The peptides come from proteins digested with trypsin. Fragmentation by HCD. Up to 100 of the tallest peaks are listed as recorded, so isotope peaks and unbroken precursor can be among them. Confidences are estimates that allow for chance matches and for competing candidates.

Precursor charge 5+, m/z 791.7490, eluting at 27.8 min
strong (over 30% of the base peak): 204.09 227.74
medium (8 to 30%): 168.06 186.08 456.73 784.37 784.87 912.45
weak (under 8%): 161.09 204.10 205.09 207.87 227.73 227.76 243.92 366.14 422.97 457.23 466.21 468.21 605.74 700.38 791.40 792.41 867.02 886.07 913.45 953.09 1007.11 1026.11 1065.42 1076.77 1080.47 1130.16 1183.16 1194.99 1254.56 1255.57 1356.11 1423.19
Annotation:
- 700.38: y6
- 912.45: y8 +PD
- 456.73: y8 2+
- 784.37: y15 2+
- 466.21: b5
- 605.74: b12 2+
- 457.23: y8 2+ isotope
- 784.87: y15 2+ isotope
- 913.45: y8 isotope
Likeliest peptide: EGAHAPC(cam)ASEEAATESSESGSTLQPPSADSTPDVNQSPR
Probability: 60%
Alternatives: something else - 40%